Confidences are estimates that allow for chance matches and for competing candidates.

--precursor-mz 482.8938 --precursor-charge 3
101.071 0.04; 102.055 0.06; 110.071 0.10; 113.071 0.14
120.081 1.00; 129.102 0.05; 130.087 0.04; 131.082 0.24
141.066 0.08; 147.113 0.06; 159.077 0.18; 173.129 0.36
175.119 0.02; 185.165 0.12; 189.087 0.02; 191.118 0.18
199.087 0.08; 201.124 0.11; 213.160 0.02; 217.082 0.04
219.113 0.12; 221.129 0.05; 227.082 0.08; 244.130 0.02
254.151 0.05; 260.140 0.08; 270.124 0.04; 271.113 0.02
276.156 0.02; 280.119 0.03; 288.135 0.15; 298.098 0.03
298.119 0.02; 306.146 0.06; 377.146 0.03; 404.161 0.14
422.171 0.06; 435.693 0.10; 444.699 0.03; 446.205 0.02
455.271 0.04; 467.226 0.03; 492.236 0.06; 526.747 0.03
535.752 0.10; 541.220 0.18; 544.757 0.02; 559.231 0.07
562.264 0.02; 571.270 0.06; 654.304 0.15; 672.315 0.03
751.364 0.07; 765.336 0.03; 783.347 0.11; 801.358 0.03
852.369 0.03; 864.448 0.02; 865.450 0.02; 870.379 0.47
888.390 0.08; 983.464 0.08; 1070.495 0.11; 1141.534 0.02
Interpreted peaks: -
Leading candidate: unknown

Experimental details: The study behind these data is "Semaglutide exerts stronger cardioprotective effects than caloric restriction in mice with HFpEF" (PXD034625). The sample was prepared from Mus musculus. Sample conditions: material: blood plasma. The digestion used trypsin. Precursor fragmentation: HCD.